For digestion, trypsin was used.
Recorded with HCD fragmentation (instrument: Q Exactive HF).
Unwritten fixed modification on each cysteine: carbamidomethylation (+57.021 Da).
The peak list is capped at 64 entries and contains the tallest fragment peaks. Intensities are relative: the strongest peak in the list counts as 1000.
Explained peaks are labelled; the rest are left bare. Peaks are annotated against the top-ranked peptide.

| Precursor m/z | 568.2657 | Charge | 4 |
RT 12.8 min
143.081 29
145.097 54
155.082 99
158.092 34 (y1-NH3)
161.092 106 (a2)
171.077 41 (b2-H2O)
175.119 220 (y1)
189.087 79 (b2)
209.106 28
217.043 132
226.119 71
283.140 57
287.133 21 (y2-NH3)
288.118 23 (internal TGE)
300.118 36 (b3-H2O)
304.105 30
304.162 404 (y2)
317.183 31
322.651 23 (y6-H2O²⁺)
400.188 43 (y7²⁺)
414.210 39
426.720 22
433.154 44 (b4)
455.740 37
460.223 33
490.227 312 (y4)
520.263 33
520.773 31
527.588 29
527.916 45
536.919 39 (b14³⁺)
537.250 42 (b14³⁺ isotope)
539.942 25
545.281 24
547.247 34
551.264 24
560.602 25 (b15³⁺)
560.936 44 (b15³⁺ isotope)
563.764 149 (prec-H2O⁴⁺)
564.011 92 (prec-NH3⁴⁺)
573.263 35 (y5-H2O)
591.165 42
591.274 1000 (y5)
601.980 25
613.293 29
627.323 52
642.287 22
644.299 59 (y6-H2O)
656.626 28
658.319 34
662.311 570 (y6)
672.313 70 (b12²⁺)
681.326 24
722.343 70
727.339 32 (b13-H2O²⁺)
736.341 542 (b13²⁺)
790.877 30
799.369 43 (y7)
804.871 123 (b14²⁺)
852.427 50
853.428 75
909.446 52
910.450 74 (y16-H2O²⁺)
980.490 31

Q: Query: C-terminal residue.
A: Arginine (R)

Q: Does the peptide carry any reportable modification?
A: None.

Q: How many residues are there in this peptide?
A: Residue count: 20.

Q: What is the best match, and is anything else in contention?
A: TSEDEPRRSEGVQHATGEER
Confidence in the match: confident
Lower-ranked matches: nothing close

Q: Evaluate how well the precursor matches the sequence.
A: Theoretical m/z 568.2653; mass error +0.8 ppm.

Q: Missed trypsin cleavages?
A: 2, on the C-terminal side of R7 and R8.

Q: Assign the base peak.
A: m/z 591.274 corresponds to y5, i.e. the last 5 residues (TGEER), charge 1+.